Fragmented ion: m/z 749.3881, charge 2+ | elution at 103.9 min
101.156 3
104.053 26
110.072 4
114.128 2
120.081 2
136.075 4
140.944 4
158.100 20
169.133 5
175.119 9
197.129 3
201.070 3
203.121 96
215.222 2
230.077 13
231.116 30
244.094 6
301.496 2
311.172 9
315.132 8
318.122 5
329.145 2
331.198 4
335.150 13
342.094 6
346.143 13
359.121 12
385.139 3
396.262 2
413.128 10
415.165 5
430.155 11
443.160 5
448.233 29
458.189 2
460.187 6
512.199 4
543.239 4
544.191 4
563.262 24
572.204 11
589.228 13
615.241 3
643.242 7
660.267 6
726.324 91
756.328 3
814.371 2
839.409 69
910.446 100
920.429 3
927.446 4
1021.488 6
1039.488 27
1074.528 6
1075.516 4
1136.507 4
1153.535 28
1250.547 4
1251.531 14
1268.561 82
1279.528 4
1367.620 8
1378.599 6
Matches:
1. PVNIFLDSNDHVK 50%
2. VERM[Oxidation]NERHVGVR 15%
The fragments do not clearly separate these candidates.
Observed mass: 1496.762 Da
Annotated peaks (top candidate):
101.156 3 ?
104.053 26 ?
110.072 4 imm H
114.128 2 ?
120.081 2 imm F
136.075 4 ?
140.944 4 ?
158.100 20 ?
169.133 5 a2
175.119 9 ?
197.129 3 b2
201.070 3 ?
203.121 96 ?
215.222 2 ?
230.077 13 ?
231.116 30 ?
244.094 6 ?
301.496 2 ?
311.172 9 b3
315.132 8 ?
318.122 5 ?
329.145 2 ?
331.198 4 ?
335.150 13 ?
342.094 6 ?
346.143 13 ?
359.121 12 ?
385.139 3 ?
396.262 2 ?
413.128 10 ?
415.165 5 ?
430.155 11 ?
443.160 5 ?
448.233 29 ?
458.189 2 ?
460.187 6 ?
512.199 4 ?
543.239 4 ?
544.191 4 ?
563.262 24 ?
572.204 11 ?
589.228 13 ?
615.241 3 ?
643.242 7 ?
660.267 6 ?
726.324 91 ?
756.328 3 ?
814.371 2 y7
839.409 69 ?
910.446 100 ?
920.429 3 ?
927.446 4 y8
1021.488 6 ?
1039.488 27 ?
1074.528 6 y9
1075.516 4 ?
1136.507 4 ?
1153.535 28 ?
1250.547 4 ?
1251.531 14 ?
1268.561 82 ?
1279.528 4 ?
1367.620 8 ?
1378.599 6 ?

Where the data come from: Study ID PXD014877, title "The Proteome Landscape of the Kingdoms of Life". Recorded for this sample: organism: Gallus gallus; fraction: high-pH fraction 7. The peptides result from digestion with trypsin. Spectra were recorded on Q Exactive using HCD fragmentation.